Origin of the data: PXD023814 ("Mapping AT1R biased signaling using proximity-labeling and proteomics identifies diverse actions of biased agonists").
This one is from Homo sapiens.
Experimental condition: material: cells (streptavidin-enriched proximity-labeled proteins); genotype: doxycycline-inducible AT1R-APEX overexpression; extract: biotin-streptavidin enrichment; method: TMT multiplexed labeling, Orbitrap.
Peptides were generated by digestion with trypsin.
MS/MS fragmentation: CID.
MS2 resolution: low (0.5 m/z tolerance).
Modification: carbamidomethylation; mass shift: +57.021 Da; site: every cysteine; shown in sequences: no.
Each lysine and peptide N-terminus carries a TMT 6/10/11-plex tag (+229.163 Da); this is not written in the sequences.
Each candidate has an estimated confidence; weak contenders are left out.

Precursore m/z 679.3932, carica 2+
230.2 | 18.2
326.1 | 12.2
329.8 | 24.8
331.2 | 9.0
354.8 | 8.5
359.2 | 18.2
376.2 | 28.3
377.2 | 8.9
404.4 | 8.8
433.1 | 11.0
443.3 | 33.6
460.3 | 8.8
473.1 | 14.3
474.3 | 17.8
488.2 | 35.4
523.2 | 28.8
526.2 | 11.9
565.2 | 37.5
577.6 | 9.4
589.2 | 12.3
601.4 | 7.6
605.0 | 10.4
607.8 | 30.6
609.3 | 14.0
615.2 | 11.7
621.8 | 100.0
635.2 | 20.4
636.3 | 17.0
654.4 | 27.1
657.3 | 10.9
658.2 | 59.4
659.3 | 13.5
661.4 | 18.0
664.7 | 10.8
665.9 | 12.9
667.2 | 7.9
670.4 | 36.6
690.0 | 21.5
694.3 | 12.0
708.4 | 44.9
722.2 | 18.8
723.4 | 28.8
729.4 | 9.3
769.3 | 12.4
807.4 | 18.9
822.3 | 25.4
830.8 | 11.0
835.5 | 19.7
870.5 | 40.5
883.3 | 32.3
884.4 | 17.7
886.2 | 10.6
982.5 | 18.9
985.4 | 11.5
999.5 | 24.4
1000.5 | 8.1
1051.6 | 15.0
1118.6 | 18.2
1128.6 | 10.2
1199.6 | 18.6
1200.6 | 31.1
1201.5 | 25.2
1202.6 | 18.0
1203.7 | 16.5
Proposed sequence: EEFSLFK [high, 99%]
Monoisotopic mass: 1356.7695 Da
Matched intensity: 29%
Cleavages seen: 6 of 6
Protein: Metal transporter CNNM3 (CNNM3, Q8NE01)
Location: 476-482
Species: Homo sapiens
Neutral mass: 1356.772 Da
Stretches of unproven order: none
Assignments:
230.2 | 18.2 ?
326.1 | 12.2 ?
329.8 | 24.8 ?
331.2 | 9.0 a1
354.8 | 8.5 ?
359.2 | 18.2 b1
376.2 | 28.3 y1
377.2 | 8.9 y1 13C
404.4 | 8.8 ?
433.1 | 11.0 ?
443.3 | 33.6 ?
460.3 | 8.8 a2
473.1 | 14.3 ?
474.3 | 17.8 ?
488.2 | 35.4 b2
523.2 | 28.8 y2
526.2 | 11.9 ?
565.2 | 37.5 ?
577.6 | 9.4 ?
589.2 | 12.3 ?
601.4 | 7.6 ?
605.0 | 10.4 ?
607.8 | 30.6 ?
609.3 | 14.0 ?
615.2 | 11.7 ?
621.8 | 100.0 ?
635.2 | 20.4 b3
636.3 | 17.0 ?
654.4 | 27.1 ?
657.3 | 10.9 ?
658.2 | 59.4 ?
659.3 | 13.5 ?
661.4 | 18.0 ?
664.7 | 10.8 ?
665.9 | 12.9 ?
667.2 | 7.9 ?
670.4 | 36.6 parent-H2O++
690.0 | 21.5 ?
694.3 | 12.0 a4
708.4 | 44.9 ?
722.2 | 18.8 b4
723.4 | 28.8 y4
729.4 | 9.3 ?
769.3 | 12.4 ?
807.4 | 18.9 a5
822.3 | 25.4 ?
830.8 | 11.0 ?
835.5 | 19.7 b5
870.5 | 40.5 y5
883.3 | 32.3 ?
884.4 | 17.7 ?
886.2 | 10.6 ?
982.5 | 18.9 b6 or y6-NH3
985.4 | 11.5 ?
999.5 | 24.4 y6
1000.5 | 8.1 y6 13C
1051.6 | 15.0 ?
1118.6 | 18.2 ?
1128.6 | 10.2 ?
1199.6 | 18.6 ?
1200.6 | 31.1 ?
1201.5 | 25.2 ?
1202.6 | 18.0 ?
1203.7 | 16.5 ?